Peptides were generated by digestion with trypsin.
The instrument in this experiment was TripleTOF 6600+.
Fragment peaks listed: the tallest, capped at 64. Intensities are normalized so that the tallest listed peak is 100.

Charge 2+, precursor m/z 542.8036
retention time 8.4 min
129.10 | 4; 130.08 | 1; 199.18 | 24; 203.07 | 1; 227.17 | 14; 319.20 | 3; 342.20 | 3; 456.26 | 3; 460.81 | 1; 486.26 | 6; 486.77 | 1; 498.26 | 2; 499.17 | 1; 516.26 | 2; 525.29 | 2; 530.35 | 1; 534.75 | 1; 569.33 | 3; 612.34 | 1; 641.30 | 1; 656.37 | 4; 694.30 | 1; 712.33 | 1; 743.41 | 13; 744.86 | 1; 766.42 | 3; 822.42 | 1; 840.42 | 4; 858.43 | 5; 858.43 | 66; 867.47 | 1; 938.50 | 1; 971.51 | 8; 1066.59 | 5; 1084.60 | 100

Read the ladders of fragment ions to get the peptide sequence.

From precursor m/z 542.8036 and charge 2+, the neutral mass comes to 1083.593 Da.

y ions: C-terminus first, starting mass water plus a proton (19.018):
y? 319.20: +300.18 = an open gap
y? 456.26: +137.06 = H
y? 569.33: +113.07 = L/I
y? 656.37: +87.04 = S
y? 743.41: +87.04 = S
y? 858.43: +115.02 = D
y? 971.51: +113.08 = L/I
Between the last y ion and the whole peptide (MH+): 113.09 = L/I

Starting from a proton (1.007), the b series reads from the N-terminus:
b2 227.17: +226.16 = possibly L/I + L/I
b3 342.20: +115.03 = D
b5 516.26: +174.06 = possibly S + S
b7 766.42: +250.16 = a gap that fits H + L/I (order open)
b8 867.47: +101.05 = T
b9 938.50: +71.03 = A
MH+ minus water minus the last b ion: 128.09 = K

Matched peptide: LLDSSIHTAK. Calculated mass: 1083.592 Da. Telling L from I takes more than these masses.

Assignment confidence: 0.99
Peak assignments: {"y1-NH3": 130.08, "a2": 199.18, "DS internal": 203.07, "b2": 227.17, "y3": 319.20, "b3": 342.20, "y4": 456.26, "y9^2": 486.26, "b5-H2O": 498.26, "b5": 516.26, "y5": 569.33, "y6": 656.37, "y7": 743.41, "b7": 766.42, "y8-H2O": 840.42, "y8": 858.43, "b8": 867.47, "b9": 938.50, "y9": 971.51, "precursor": 1084.60}